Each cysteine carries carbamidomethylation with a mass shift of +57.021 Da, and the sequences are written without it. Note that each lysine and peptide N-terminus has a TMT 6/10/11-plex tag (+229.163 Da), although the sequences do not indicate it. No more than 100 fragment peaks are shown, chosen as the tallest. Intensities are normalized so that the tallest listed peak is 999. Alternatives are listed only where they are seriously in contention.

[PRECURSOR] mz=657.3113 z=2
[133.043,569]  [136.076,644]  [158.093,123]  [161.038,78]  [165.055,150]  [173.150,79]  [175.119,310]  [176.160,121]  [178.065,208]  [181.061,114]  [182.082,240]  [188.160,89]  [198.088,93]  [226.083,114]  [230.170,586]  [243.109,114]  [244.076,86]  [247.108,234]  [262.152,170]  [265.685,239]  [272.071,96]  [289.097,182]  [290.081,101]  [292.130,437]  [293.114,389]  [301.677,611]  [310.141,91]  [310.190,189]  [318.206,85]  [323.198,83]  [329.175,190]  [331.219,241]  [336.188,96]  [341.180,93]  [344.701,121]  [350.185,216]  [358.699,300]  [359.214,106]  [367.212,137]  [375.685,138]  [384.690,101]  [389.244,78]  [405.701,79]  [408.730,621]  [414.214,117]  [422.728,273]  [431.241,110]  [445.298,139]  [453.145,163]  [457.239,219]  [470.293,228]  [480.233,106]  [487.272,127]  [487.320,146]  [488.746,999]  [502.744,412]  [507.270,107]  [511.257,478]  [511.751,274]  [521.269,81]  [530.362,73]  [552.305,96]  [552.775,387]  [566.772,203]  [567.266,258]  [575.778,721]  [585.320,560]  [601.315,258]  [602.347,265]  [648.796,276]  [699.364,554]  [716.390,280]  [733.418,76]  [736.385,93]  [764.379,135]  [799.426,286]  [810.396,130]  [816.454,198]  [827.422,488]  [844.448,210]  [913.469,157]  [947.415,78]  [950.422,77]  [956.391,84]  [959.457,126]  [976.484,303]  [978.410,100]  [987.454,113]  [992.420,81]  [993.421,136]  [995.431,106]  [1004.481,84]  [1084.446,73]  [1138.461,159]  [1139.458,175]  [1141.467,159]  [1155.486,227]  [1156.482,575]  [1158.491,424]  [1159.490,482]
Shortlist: {"TRDNQCQY": 0.99}
Matched intensity: 38% | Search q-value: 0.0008 | Protein match: Disintegrin and metalloproteinase domain-containing protein 23 (Adam23, Q9R1V7) | Protein positions: 603-610 | Cleavage: one end was not made by the enzyme
Peak assignments: 136.076 -> imm. Y; 230.170 -> cleaved tag; 133.043 -> imm. C(cam); 585.320 -> b3-NH3; 699.364 -> b4-NH3; 827.422 -> b5-NH3; 292.130 -> y2-H2O; 502.744 -> b6 2+; 293.114 -> y2-NH3; 976.484 -> a6; 358.699 -> b4 2+; 716.390 -> b4; 648.796 -> precursor-NH3 2+; 422.728 -> b5 2+; 602.347 -> b3; 331.219 -> b1; 182.082 -> y1; 470.293 -> b2-NH3; 350.185 -> b4-NH3 2+; 844.448 -> b5; 566.772 -> b7 2+; 816.454 -> a5; 453.145 -> y3-NH3; 487.320 -> b2; 414.214 -> b5-NH3 2+; 987.454 -> b6-NH3; 310.141 -> y2; 1004.481 -> b6

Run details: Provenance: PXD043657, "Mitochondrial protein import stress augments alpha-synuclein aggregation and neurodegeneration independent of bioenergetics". Source organism: Mus musculus. Sample details: material: spinal cord, Triton X-100 insoluble fraction; extract: 0.5% Triton X-100 insoluble fraction. Protein cleavage by trypsin. Instrument used: Orbitrap Fusion Lumos.